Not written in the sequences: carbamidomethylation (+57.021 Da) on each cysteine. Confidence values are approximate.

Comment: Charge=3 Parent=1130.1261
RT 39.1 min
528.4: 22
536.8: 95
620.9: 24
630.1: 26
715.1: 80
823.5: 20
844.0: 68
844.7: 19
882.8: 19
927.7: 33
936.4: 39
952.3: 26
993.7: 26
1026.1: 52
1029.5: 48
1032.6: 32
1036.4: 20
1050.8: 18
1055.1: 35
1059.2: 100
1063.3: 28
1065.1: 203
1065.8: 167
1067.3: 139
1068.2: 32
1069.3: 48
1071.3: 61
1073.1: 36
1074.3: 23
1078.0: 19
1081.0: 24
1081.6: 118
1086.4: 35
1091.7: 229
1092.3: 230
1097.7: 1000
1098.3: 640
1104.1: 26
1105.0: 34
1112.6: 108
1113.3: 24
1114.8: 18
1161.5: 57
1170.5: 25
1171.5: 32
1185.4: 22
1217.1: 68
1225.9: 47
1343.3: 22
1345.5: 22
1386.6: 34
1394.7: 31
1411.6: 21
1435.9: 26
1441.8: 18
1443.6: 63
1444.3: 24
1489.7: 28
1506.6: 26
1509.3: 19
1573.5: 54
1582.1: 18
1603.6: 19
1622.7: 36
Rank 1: ALSVHSDIEDS(+79.97)GES(+79.97)DEEGLADGRQNNPCVK (85%)
Modified residues: phosphorylation on S11 and phosphorylation on S14
Protein match: Zinc finger protein 40 (Hivep1, Q03172)
Protein positions: 483-512
Species: Mus musculus
Measured neutral mass: 3387.356 Da
Residues whose order the peaks leave open: A1-I8, S11-E17, G18-L19, A20-D21, G22-N25, N26-V29
Ions assigned: y9^2 at 536.8 | y13^2 at 715.1 | y20^2 at 1161.5 | b8 at 823.5 | b9 at 952.3 | b10 at 1067.3 | b19^2 at 1065.8 | b25^2 at 1386.6 | b29^3 at 1081.6 | y20-H3PO4^2 at 1112.6 | b14-H3PO4 at 1489.7 | b20-H2O^2 at 1092.3 | b26-H3PO4^2 at 1394.7 | parent-H3PO4^3 at 1097.7 | b10 iso1 at 1068.2

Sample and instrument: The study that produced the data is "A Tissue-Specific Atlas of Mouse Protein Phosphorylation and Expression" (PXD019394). Sample: Mus musculus. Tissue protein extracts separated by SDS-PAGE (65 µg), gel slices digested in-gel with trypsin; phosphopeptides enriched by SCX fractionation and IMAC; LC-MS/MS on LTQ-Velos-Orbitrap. Digestion: trypsin. Which fragmentation method? CID. The fragment scans are low resolution (about ±0.5 m/z).